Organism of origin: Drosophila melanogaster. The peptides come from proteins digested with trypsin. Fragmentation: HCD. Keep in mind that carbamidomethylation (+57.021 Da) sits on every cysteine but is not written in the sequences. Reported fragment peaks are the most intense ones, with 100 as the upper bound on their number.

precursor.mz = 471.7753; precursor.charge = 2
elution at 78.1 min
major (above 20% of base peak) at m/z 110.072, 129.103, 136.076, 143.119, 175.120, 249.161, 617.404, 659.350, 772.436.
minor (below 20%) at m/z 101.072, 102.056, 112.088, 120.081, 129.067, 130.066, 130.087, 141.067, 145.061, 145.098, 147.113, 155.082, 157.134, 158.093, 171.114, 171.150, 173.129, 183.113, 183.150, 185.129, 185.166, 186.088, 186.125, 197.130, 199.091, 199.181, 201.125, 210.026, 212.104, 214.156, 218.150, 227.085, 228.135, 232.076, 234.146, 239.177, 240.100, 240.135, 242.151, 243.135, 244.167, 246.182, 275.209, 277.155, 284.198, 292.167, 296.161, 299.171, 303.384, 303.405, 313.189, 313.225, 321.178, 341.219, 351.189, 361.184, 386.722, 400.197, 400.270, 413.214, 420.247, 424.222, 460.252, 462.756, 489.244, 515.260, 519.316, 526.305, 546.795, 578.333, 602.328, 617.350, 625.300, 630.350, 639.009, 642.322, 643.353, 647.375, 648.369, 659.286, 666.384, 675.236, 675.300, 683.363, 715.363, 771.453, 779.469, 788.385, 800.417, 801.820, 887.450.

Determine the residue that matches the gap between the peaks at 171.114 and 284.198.
Gap 113.084: leucine or isoleucine (L/I), residue mass 113.084.

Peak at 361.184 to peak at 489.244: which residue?
The spacing of 128.060 matches glutamine (Q), whose residue mass is 128.059.

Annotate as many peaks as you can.
175.120 y1 +R; 361.184 y3 +GE; 489.244 y4 +Q; 602.328 y5 +I; 659.350 y6 +G; 772.436 y7 +I; 386.722 y7^2; 171.114 b2 +GL; 284.198 b3 +I; 341.219 b4 +G; 158.093 y1-NH3; 642.322 y6-NH3; 143.119 a2; 313.225 a4; 299.171 int(GIQ); 101.072 Q immonium; 102.056 E immonium; 112.088 R-NH3 immonium

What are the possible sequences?
* GLIGIQGER - 0.99

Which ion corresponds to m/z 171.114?
At m/z 171.114: b2, corresponding to the first 2 residues (GL), charge 1+.